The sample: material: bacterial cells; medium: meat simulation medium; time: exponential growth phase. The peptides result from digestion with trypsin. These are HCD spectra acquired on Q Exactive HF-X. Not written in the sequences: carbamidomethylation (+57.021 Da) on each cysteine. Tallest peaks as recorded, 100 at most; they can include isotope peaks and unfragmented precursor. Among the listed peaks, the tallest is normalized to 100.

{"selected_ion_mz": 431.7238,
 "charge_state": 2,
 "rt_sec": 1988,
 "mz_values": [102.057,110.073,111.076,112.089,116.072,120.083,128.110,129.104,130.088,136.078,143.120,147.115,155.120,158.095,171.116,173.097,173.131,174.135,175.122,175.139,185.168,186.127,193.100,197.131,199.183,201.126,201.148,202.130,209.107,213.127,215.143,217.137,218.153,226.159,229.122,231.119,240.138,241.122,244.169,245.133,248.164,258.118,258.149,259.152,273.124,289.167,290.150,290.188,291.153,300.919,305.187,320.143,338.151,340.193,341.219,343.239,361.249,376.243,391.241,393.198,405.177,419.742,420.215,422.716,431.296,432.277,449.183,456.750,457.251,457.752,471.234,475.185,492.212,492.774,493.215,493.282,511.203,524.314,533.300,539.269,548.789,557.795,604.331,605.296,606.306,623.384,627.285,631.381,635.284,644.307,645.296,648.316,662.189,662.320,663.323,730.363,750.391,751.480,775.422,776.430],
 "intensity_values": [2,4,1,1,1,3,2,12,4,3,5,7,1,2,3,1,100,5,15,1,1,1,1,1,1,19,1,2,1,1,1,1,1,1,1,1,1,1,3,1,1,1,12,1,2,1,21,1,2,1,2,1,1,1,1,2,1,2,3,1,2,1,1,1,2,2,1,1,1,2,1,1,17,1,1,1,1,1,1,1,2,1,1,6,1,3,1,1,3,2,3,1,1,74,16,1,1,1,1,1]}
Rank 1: SLGLSDDR (confident, 99%)
Modified residues: none
Molecular formula: C34H59N11O15
Explained intensity: 73%
Bonds covered: 6 of 7
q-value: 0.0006
Organism: Brochothrix thermosphacta
Neutral mass: 861.433 Da
Fragment assignments: a2 = 173.131, y6 = 662.320, y2 = 290.150, b2 = 201.126, y4 = 492.212, y6+i = 663.323, y1 = 175.122, b3 = 258.149, y5 = 605.296, a2+i = 174.135, int. LG-CO = 143.120, y6-NH3 = 645.296, int. LG = 171.116, y3 = 405.177, y2-NH3 = 273.124, y6-H2O = 644.307, y1-NH3 = 158.095, y2+i = 291.153, b2+i = 202.130, y4+i = 493.215, y4-NH3 = 475.185, b3+i = 259.152, b3-H2O = 240.138, a2+2i = 175.139, prec-H2O²⁺ = 422.716, Imm-R-NH3 = 112.089